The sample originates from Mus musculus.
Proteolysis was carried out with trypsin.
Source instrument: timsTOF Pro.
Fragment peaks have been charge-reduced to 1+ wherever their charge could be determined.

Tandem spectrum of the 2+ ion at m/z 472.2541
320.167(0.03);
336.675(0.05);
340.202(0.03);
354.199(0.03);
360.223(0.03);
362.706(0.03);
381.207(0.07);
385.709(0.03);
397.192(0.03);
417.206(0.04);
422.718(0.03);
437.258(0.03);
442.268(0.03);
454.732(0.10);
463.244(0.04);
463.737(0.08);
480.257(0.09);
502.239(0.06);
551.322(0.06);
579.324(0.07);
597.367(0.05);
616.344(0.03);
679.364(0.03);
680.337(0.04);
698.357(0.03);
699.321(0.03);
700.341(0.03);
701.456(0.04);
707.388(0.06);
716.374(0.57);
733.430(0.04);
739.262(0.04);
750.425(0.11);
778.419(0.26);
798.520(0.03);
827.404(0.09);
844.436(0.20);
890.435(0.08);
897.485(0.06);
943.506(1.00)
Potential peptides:
- VQK[hydroxyisobutyryl]HQAF: 90%
Modified residues: hydroxyisobutyrylation on K3; Molecular formula: C43H66N12O12; Theoretical neutral mass: 942.4923 Da; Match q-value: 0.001; Protein's organism: Mus musculus; Residues whose order the peaks leave open: none
Explained peaks:
502.239,y4
716.374,y5
844.436,y6
422.718,y6++
442.268,b3
579.324,b4
707.388,b5
354.199,b5++
778.419,b6
827.404,y6-NH3
381.207,b6-NH3++
750.425,a6
463.244,prec-H2O++
463.737,prec-NH3++
943.506,prec
480.257,QK[hydroxyisobutyryl]H internal